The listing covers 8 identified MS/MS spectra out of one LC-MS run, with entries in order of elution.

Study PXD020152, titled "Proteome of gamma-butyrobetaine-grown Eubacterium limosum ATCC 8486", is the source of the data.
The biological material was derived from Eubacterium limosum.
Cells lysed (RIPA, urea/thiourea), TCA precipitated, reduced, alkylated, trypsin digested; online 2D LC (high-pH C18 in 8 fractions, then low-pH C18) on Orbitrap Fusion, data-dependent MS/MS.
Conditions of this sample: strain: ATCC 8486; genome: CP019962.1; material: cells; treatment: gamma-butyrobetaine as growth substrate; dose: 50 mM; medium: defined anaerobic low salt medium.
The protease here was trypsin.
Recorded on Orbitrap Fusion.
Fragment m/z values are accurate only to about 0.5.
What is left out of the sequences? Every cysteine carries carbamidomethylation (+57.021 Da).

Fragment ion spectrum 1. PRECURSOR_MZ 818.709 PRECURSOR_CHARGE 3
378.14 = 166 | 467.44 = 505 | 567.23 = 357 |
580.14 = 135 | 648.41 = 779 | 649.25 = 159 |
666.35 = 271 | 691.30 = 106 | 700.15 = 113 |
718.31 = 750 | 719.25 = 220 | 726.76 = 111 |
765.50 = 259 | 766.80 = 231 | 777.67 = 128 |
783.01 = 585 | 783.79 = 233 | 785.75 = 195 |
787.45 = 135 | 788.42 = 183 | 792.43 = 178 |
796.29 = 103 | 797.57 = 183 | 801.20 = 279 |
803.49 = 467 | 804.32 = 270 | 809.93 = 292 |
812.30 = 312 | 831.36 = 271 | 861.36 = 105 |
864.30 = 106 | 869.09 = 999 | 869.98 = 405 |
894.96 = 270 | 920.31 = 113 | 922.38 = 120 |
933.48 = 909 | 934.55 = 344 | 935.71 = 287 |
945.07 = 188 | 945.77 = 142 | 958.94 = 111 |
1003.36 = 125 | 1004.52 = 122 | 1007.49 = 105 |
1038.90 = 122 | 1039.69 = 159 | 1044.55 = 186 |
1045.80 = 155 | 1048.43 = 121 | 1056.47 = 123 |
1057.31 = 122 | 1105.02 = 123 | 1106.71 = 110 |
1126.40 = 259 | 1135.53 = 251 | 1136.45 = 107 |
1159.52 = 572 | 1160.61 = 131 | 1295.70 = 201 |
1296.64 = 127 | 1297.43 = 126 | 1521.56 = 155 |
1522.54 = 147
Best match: TEFPNELGDGVCSDPAVVEAYGK
Assignment confidence: very strong, 99%
Alternatives: none
Elemental formula: C106H160N26O39S; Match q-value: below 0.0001; Order taken from the database: T1-F3, P4-E6, G8-D9, G10-V11, E19-A20, Y21-K23
Fragment assignments: y5 (567.23), y6 (666.35), y7 (765.50), y9 (933.48), y9^2+ (467.44), y10 (1048.43), y11 (1135.53), y12 (1295.70), y12^2+ (648.41), y16^2+ (812.30), y17^2+ (869.09), y20^2+ (1038.90), b3 (378.14), b6 (718.31), b7 (831.36), b9 (1003.36), b11 (1159.52), b11^2+ (580.14), b14 (1521.56), b15^2+ (809.93), b17^2+ (894.96), b20^2+ (1044.55), b6 isotope (719.25), y9 isotope (934.55), y11 isotope (1136.45), b11 isotope (1160.61), y12 isotope (1296.64), b14 isotope (1522.54)

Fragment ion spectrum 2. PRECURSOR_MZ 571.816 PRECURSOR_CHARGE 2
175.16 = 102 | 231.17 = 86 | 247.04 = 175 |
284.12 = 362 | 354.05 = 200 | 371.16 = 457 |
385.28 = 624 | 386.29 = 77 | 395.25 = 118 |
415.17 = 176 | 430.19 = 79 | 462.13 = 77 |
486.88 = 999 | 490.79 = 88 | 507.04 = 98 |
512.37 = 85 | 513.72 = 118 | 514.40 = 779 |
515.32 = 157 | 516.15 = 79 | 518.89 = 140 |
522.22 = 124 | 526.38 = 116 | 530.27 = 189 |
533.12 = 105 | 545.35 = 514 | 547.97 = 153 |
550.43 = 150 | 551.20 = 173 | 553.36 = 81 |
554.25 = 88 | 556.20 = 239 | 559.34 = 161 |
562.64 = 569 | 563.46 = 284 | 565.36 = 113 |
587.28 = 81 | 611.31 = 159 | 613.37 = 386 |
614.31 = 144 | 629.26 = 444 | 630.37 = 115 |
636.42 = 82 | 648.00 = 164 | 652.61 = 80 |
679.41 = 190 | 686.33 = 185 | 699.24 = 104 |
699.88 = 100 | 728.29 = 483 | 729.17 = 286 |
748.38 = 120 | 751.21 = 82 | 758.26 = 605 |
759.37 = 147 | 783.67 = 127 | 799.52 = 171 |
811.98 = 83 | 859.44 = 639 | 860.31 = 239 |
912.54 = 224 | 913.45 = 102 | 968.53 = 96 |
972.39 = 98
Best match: GLLMDVEPLR
Assignment confidence: very strong, 99%
Alternatives: none
Elemental formula: C50H87N13O15S; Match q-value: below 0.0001; Order taken from the database: G1-L2, P8-L9
Fragment assignments: y1 (175.16), y3 (385.28), y4 (514.40), y5 (613.37), y6 (728.29), y7 (859.44), y7^2+ (430.19), y8 (972.39), y8^2+ (486.88), b3 (284.12), b4 (415.17), b5 (530.27), b6 (629.26), b7 (758.26), b9 (968.53), b6-H2O (611.31), p-H2O^2+ (562.64), y3 isotope (386.29), y4 isotope (515.32), y5 isotope (614.31), b6 isotope (630.37), y6 isotope (729.17), b7 isotope (759.37), y7 isotope (860.31)

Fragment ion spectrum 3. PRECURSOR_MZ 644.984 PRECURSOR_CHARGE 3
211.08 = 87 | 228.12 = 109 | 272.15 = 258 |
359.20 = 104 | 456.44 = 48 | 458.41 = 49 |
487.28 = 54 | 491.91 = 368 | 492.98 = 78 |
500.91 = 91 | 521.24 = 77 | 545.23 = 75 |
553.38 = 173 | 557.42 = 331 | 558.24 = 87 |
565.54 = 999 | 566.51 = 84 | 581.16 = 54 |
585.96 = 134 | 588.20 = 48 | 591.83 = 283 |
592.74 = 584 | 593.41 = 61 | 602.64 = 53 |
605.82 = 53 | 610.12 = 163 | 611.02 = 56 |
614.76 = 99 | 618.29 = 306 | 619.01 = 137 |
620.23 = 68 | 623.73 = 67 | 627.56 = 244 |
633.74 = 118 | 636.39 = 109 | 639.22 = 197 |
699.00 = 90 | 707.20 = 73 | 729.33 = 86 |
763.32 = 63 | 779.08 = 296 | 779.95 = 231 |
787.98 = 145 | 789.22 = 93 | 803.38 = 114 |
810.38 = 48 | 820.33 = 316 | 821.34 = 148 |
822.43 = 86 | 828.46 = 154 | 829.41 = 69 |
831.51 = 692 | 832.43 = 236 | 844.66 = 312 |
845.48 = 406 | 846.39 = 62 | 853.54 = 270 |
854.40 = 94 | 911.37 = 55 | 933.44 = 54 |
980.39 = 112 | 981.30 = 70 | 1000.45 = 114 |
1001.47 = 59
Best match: VQMPCLVTALGEM(ox)NTPR
Assignment confidence: very strong, 99%
Alternatives: none
Elemental formula: C80H137N23O26S3; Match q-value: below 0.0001; Order taken from the database: V1-Q2, P4-L6, T8-A9, E12-M13, N14-T15, P16-R17
Fragment assignments: y2 (272.15), y4 (487.28), y6 (763.32), y7 (820.33), y8 (933.44), y10^2+ (553.38), y14^2+ (787.98), y15^2+ (853.54), b2 (228.12), b3 (359.20), b6 (729.33), b7 (828.46), b9 (1000.45), b9^2+ (500.91), b10^2+ (557.42), b11^2+ (585.96), b15^2+ (831.51), y7-NH3 (803.38), y14-H2O^2+ (779.08), b2-NH3 (211.08), b7-H2O (810.38), b8-H2O (911.37), b9-H2O^2+ (491.91), a5 (588.20), p-H2O^3+ (639.22), y7 isotope (821.34), b7 isotope (829.41), b9 isotope (1001.47)

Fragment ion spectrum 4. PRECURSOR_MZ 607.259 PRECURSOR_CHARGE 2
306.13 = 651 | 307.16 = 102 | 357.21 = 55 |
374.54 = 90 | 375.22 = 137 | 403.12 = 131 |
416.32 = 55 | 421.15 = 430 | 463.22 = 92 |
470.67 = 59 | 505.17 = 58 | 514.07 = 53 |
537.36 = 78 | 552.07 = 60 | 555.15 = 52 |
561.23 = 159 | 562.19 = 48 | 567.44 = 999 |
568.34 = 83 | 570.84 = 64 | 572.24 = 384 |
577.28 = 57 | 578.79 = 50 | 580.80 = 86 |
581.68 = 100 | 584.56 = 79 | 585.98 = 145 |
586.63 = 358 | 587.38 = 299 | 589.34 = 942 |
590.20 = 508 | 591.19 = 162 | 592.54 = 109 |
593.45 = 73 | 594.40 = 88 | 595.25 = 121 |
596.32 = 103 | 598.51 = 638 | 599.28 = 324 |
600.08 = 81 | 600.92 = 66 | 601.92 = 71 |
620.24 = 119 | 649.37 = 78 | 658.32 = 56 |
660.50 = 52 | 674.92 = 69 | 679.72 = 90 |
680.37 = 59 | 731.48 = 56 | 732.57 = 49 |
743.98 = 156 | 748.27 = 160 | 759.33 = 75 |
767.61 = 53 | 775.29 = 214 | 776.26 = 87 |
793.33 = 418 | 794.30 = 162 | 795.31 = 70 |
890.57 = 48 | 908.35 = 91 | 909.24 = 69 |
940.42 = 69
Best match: EGSFWWDMR
Assignment confidence: very strong, 99%
Alternatives: none
Elemental formula: C56H72N14O15S; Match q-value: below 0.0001; Order taken from the database: E1-S3, W5-D7, M8-R9
Fragment assignments: y2 (306.13), y5 (793.33), y6 (940.42), y6^2+ (470.67), b7 (908.35), b4-H2O or y3-H2O (403.12), y3 or b4 (421.15), b6-H2O or y5-H2O (775.29), p-H2O^2+ (598.51), y5 isotope (794.30)

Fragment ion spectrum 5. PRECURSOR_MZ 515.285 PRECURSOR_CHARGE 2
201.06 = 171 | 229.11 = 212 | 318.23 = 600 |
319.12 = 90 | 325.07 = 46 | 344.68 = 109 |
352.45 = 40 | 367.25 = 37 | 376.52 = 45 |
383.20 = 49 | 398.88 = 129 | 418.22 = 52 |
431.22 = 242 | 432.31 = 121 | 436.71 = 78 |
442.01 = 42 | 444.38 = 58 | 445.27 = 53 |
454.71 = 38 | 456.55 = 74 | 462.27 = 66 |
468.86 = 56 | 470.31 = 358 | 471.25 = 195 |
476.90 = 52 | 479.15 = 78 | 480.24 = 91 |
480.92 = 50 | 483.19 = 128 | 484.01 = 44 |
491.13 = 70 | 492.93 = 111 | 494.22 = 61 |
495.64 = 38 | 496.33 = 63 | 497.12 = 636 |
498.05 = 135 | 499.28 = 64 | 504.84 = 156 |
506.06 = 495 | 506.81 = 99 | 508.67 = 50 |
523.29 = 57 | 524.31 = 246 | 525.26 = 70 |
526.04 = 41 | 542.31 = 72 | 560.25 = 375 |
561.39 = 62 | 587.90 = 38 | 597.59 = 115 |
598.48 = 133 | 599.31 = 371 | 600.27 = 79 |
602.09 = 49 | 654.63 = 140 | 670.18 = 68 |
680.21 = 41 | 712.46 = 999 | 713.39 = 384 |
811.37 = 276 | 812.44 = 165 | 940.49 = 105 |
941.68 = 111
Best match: GLWIEIVEA
Assignment confidence: very strong, 99%
Alternatives: none
Elemental formula: C49H76N10O14; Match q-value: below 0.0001; Order taken from the database: G1-I4
Fragment assignments: y3 (318.23), y4 (431.22), y5 (560.25), b4 (470.31), b5 (599.31), b6 (712.46), b7 (811.37), b8 (940.49), y2-H2O (201.06), y5-H2O (542.31), p-H2O^2+ (506.06), y5 isotope (561.39), b5 isotope (600.27), b6 isotope (713.39), b7 isotope (812.44)

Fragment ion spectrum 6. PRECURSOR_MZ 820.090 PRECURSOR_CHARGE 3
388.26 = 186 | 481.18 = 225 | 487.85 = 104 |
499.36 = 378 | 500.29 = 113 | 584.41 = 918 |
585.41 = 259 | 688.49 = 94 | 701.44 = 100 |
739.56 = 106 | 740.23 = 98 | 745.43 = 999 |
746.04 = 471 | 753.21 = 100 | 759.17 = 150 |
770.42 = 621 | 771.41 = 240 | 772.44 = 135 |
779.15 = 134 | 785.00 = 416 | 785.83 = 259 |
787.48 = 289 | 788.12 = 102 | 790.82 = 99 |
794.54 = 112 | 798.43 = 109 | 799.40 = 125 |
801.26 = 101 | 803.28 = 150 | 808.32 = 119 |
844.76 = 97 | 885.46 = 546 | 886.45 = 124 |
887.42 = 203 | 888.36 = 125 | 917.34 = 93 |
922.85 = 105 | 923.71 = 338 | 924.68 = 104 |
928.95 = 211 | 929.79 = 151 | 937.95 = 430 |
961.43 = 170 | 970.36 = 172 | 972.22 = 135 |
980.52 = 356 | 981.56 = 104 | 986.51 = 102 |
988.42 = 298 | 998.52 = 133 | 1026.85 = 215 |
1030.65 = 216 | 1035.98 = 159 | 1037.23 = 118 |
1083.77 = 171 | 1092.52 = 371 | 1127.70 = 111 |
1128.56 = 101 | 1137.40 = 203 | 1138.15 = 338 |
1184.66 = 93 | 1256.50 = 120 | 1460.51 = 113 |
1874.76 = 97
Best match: AINTVDAMTATIEEIDWPVLQK
Assignment confidence: very strong, 99%
Alternatives: none
Elemental formula: C109H176N26O36S; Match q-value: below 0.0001; Order taken from the database: A1-I2, N3-V5, M8-T9, T11-I12, Q21-K22
Fragment assignments: y3 (388.26), y5 (584.41), y6 (770.42), y7 (885.46), y8 (998.52), y9 (1127.70), y10 (1256.50), y15^2+ (887.42), y16^2+ (922.85), y17^2+ (980.52), y20^2+ (1137.40), b5 (499.36), b9 (917.34), b10 (988.42), b15^2+ (787.48), b16^2+ (844.76), b17 (1874.76), b17^2+ (937.95), b18^2+ (986.51), b19^2+ (1035.98), b20^2+ (1092.52), b5-H2O (481.18), b8-H2O (798.43), b8-NH3 (799.40), b10-H2O (970.36), b17-H2O^2+ (928.95), b20-H2O^2+ (1083.77), b5 isotope (500.29), y5 isotope (585.41), y7 isotope (886.45)

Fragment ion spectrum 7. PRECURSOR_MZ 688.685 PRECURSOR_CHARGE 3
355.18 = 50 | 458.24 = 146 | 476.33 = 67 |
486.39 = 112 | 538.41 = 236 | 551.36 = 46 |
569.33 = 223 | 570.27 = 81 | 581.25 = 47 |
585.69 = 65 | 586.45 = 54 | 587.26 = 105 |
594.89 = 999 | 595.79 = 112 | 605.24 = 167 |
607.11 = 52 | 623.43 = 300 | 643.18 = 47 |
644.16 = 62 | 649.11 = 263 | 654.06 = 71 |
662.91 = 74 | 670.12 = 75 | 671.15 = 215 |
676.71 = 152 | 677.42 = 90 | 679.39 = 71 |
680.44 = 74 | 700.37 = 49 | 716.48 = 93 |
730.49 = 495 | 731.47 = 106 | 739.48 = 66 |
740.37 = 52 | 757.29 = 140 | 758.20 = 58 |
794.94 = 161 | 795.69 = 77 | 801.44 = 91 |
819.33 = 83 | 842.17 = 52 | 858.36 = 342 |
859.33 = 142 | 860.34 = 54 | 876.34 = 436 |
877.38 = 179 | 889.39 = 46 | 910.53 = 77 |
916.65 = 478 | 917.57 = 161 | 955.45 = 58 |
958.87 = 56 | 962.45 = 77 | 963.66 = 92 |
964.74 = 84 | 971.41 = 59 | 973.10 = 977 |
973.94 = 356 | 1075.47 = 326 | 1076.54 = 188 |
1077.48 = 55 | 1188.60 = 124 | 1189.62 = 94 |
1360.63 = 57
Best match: IIQTLDYDLIGDVENELT
Assignment confidence: very strong, 99%
Alternatives: none
Elemental formula: C91H146N20O34; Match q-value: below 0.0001; Species: Eubacterium limosum; Order taken from the database: I1-Q3, T4-L5, D6-D8, N15-E16
Fragment assignments: y4 (476.33), y5 (605.24), y7 (819.33), y8 (876.34), b3 (355.18), b5 (569.33), b8 (962.45), b9 (1075.47), b9^2+ (538.41), b10 (1188.60), b10^2+ (594.89), b11^2+ (623.43), b12 (1360.63), b13^2+ (730.49), b14^2+ (794.94), b16^2+ (916.65), b17^2+ (973.10), y4-H2O (458.24), y5-H2O (587.26), y8-H2O (858.36), y9-H2O (971.41), b5-H2O (551.36), b5 isotope (570.27), y8 isotope (877.38), b9 isotope (1076.54), b10 isotope (1189.62)

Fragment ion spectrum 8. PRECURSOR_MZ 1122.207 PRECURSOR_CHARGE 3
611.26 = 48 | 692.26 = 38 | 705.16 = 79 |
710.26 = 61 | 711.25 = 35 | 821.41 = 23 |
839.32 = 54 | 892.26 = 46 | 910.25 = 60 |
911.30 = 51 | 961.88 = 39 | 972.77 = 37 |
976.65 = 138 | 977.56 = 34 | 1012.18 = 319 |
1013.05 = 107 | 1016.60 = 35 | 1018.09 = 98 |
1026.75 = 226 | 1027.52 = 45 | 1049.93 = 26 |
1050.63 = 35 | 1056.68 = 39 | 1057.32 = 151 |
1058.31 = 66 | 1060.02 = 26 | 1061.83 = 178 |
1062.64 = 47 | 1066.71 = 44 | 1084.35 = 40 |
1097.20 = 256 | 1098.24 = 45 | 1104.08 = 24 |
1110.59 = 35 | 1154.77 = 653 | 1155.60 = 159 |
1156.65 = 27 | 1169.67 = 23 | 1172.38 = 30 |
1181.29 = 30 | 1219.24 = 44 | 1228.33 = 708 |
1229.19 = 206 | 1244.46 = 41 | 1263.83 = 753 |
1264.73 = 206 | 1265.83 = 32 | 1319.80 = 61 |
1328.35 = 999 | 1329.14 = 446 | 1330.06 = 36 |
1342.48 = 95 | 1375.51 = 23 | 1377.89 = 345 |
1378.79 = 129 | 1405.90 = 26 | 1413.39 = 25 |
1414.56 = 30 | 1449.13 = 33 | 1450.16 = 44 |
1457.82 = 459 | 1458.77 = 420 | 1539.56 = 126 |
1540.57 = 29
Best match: DTAYCVEAFDAVADEVTVDIGGIITHQVEAR
Assignment confidence: strong, 90%
Alternatives: none
Elemental formula: C145H226N38O52S; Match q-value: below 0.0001; Species: Eubacterium limosum; Order taken from the database: D1-A3, D14-G22, I23-R31
Fragment assignments: y9 (1066.71), y18^2+ (976.65), y19^2+ (1012.18), y20^2+ (1061.83), y21^2+ (1097.20), y22^2+ (1154.77), y23^2+ (1228.33), y24^2+ (1263.83), y25^2+ (1328.35), y26^2+ (1377.89), y27^2+ (1457.82), y28^2+ (1539.56), y28^3+ (1026.75), b5 (611.26), b6 (710.26), b7 (839.32), b8 (910.25), b9 (1057.32), b10 (1172.38), b12 (1342.48), b13 (1413.39), b6-H2O (692.26), b8-H2O (892.26), b6 isotope (711.25), b9 isotope (1058.31)